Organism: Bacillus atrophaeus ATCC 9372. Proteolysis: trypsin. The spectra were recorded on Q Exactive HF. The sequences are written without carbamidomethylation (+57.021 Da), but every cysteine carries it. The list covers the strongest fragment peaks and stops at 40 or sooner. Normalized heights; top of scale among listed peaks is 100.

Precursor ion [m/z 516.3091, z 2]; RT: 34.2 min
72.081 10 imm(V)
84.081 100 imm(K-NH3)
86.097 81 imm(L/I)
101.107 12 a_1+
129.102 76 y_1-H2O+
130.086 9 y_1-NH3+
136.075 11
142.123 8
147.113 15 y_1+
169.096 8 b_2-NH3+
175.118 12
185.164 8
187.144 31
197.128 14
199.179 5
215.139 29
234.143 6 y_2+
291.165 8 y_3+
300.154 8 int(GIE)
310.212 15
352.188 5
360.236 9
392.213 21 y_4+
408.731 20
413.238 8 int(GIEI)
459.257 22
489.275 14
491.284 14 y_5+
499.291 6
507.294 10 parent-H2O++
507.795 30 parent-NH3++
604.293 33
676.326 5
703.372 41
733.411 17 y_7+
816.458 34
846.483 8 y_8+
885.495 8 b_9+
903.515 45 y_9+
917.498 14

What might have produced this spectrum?
KGIEIVTGSK
Estimated probability: 99%
Probable second peptide in the scan: ITLVDEKGR (2+, m/z 515.80): 175.118: y_1+ | 215.139: b_2+ | 360.236: y_3+ | 489.275: y_4+ | 703.372: y_6+ | 816.458: y_7+ | 917.498: y_8+